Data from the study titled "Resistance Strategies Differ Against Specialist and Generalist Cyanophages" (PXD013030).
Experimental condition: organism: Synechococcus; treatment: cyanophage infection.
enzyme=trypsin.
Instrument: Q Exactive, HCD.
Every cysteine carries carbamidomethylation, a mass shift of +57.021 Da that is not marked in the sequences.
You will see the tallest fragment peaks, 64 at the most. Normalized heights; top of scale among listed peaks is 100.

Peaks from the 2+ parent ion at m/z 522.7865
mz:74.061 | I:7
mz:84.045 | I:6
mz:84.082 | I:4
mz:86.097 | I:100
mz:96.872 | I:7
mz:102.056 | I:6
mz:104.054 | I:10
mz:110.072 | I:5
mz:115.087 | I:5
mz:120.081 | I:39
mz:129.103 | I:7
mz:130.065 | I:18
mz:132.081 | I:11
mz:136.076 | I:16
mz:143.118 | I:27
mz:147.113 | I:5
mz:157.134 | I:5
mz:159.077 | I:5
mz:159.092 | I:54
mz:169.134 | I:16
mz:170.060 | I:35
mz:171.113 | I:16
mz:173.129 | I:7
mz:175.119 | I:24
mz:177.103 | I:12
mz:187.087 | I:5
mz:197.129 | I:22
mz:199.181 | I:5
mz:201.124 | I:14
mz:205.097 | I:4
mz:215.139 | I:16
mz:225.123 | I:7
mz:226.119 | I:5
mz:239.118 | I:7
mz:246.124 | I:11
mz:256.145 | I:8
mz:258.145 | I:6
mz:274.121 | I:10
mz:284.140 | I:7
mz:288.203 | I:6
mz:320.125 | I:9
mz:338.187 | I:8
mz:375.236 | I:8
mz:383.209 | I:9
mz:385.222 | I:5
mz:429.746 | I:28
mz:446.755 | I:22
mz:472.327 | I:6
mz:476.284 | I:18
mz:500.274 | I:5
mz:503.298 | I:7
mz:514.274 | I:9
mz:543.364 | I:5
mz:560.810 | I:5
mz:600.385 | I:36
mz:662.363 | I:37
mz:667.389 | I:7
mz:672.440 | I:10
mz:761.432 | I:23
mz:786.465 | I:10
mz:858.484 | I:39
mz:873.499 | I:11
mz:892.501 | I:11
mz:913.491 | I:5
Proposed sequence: WPVWTSLR (99%)
Modified residues: none
Error: +3.1 ppm
Matched intensity: 48%
Cleavages seen: 7 of 7
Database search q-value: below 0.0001
Residues the ladder does not order: none
Fragment ions:
74.061 → imm(T)
86.097 → imm(L/I)
159.092 → imm(W)
169.134 → internal PV-CO
173.129 → internal SL-CO
175.119 → y(1)
197.129 → internal PV
201.124 → internal SL
256.145 → a(2)
284.140 → b(2)
288.203 → y(2)
375.236 → y(3)
383.209 → b(3)
429.746 → y(7)++
476.284 → y(4)
514.274 → prec-NH3++
662.363 → y(5)
761.432 → y(6)
858.484 → y(7)